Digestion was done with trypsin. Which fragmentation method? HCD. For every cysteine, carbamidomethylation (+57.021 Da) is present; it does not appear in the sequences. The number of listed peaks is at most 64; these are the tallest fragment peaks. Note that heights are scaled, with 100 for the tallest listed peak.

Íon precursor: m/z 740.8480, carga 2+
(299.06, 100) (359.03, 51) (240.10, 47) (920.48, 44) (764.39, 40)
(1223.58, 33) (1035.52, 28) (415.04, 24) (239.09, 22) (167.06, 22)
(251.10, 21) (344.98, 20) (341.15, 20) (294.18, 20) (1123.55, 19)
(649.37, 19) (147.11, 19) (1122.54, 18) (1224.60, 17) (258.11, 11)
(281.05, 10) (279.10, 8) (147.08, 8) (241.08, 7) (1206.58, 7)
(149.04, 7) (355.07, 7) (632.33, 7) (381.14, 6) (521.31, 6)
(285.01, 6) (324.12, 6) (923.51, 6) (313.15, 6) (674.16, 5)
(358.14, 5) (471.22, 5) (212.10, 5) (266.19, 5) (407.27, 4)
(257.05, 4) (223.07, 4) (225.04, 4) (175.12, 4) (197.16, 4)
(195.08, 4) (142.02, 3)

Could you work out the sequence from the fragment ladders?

With a charge of 2+, the precursor at m/z 740.8480 amounts to 1479.681 Da as a neutral molecule.

y series | from C-terminus | start H2O + H+ (19.018):
y1 147.11: +128.09 = K
y2 294.18: +147.07 = F
y3 407.27: +113.09 = L/I
y4 521.31: +114.04 = N
y5 649.37: +128.06 = Q
y6 764.39: +115.02 = D
y 920.48: +156.09 = possibly R, or G + V (order not shown)
y 1035.52: +115.04 = D
y 1122.54: +87.02 = S
y 1223.58: +101.04 = T
From the final y ion to the full peptide (MH+): 257.11 = possibly A + W, or E + Q (order not shown)

Together the steps give [257.11]TSD[156.09]DQNLFK, with each open stretch written as its mass. I and L are not distinguished.

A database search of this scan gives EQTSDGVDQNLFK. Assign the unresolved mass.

257.11: EQ, 257.101 by calculation
156.09: GV, 156.090 by calculation
Calculated mass 1479.684 Da; observed 1479.681 Da.

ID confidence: almost certain, 99%
Peak assignments: 147.11 [y1], 294.18 [y2], 407.27 [y3], 521.31 [y4], 649.37 [y5], 764.39 [y6], 920.48 [y8], 1035.52 [y9], 1122.54 [y10], 1223.58 [y11], 258.11 [b2], 632.33 [y5-NH3], 1206.58 [y11-NH3], 240.10 [b2-H2O], 241.08 [b2-NH3], 341.15 [b3-H2O], 358.14 [int(DQN)], 471.22 [int(DQNL)], 1123.55 [y10 13C]